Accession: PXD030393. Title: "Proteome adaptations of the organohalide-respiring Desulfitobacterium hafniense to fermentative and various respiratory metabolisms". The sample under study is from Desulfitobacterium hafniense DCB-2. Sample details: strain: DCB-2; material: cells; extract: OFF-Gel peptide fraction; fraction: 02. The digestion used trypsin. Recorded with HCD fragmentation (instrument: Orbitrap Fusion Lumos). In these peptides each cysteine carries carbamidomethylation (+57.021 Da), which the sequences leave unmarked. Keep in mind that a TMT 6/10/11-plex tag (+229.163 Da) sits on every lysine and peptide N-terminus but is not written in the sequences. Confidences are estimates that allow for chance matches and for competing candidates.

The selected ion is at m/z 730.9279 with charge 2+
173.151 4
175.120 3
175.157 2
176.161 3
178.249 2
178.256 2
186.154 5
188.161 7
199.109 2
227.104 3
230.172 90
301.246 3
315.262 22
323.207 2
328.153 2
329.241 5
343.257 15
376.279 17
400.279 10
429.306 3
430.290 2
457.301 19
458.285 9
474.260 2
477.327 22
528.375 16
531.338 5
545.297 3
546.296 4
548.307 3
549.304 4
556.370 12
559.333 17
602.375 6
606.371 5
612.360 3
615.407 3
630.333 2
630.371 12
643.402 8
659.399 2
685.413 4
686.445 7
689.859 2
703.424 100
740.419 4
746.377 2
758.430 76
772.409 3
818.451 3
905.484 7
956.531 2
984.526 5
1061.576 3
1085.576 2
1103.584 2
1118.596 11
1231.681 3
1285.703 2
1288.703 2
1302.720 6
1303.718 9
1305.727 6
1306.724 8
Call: IGGVSDPETK
ID confidence: 99%
PTMs: only the fixed ones | Observed mass: 1459.841 Da | Order taken from the database: none
Peaks accounted for: 199.109 -> int(PE-CO), 227.104 -> int(PE), 230.172 -> tag ion, 315.262 -> a1, 328.153 -> int(PET), 343.257 -> b1, 376.279 -> y1, 400.279 -> b2, 429.306 -> a3, 457.301 -> b3, 477.327 -> y2, 528.375 -> a4, 556.370 -> b4, 606.371 -> y3, 615.407 -> a5, 643.402 -> b5, 685.413 -> y4-H2O, 703.424 -> y4, 740.419 -> b6-H2O, 758.430 -> b6, 818.451 -> y5, 905.484 -> y6, 956.531 -> a8, 984.526 -> b8, 1061.576 -> y8, 1085.576 -> b9, 1118.596 -> y9